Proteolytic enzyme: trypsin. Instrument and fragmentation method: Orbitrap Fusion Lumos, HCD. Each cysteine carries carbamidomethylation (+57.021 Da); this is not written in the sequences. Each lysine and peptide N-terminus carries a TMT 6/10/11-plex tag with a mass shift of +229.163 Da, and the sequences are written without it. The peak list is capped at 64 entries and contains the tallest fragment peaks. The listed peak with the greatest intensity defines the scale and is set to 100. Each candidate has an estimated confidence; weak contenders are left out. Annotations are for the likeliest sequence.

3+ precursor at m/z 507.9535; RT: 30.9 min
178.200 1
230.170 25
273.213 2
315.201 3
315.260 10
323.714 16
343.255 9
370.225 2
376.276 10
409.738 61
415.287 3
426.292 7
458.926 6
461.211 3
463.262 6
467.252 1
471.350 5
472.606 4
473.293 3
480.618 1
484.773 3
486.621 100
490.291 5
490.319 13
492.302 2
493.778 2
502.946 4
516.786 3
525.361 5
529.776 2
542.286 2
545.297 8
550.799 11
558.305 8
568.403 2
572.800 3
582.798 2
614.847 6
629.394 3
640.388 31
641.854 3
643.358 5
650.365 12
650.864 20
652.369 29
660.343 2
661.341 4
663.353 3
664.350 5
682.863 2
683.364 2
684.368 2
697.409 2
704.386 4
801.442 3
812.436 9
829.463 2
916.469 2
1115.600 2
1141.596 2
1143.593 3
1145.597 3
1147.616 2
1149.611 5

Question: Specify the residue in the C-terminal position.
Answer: Residue: lysine (K).

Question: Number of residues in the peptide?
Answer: 9 residues long.

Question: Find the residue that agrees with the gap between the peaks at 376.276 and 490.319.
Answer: The interval measures 114.043 and matches asparagine (N), residue mass 114.043.

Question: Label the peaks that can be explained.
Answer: y1 (376.276) | y2 (490.319) | y3++ (323.714) | y5++ (409.738) | y6++ (467.252) | y7++ (516.786) | b1 (343.255) | b2 (490.291) | b4 (704.386) | y2-NH3 (473.293) | y3-NH3 (629.394) | y3-NH3++ (315.201) | y5-NH3 (801.442) | y6-NH3 (916.469) | y8-CH4SO (1115.600) | b2-CH4SO (426.292) | b3-CH4SO (525.361) | b4-CH4SO (640.388) | b5-CH4SO (697.409) | b6-CH4SO (812.436) | a1 (315.260) | precursor-CH4SO+++ (486.621) | intact tag (230.170)

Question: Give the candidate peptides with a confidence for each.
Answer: {"LM[Oxidation]VDGDRNK": "99%"}

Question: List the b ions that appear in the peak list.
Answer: b1, b2 and b4.

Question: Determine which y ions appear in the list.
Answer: y1, y2, y3, y5, y6 and y7.

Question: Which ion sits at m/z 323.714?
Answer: The signal at m/z 323.714 is annotated y3++: the last 3 residues (RNK), charge 2+.

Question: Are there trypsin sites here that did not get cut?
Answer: Yes: after R7 (1 in all).